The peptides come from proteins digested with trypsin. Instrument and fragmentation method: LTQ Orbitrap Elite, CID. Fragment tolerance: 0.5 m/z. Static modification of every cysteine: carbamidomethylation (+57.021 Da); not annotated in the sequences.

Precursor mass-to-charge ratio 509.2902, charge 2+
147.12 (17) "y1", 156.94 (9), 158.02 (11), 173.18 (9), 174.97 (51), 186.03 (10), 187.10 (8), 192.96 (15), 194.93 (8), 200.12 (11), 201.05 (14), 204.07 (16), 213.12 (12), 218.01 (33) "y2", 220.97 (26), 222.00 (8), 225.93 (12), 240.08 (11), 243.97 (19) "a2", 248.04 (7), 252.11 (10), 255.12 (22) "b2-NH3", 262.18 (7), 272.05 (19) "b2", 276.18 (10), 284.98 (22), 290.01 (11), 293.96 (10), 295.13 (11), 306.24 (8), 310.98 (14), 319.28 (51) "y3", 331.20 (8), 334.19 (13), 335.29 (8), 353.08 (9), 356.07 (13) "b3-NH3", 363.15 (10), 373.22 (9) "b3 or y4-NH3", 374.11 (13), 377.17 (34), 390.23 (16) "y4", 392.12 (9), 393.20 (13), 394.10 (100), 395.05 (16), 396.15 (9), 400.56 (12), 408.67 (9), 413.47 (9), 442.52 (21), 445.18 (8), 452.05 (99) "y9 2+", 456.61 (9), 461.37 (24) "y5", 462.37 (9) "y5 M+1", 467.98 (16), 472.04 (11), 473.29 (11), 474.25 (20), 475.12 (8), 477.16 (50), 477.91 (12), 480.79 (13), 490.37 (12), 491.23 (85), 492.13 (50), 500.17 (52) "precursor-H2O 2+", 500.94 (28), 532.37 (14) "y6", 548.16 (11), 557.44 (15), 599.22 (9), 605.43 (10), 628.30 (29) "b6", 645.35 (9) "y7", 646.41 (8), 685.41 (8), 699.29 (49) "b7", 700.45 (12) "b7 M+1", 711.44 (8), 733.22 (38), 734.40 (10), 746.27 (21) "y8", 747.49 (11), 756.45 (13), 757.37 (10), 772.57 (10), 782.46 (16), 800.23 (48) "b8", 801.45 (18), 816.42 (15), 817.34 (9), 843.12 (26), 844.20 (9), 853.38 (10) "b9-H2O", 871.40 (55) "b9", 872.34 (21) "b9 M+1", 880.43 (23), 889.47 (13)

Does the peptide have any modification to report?
The answer is no.

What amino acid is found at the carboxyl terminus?
K (lysine).

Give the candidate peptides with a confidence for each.
DRTLAAATAK (99%)

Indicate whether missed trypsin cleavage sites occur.
Cleavage was missed after R2, for a total of 1.

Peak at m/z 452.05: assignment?
The peak at m/z 452.05 comes from y9 2+, that is, the last 9 residues (RTLAAATAK), charge 2+.

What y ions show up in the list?
y1, y2, y3, y4, y5, y6, y7, y8 and y9.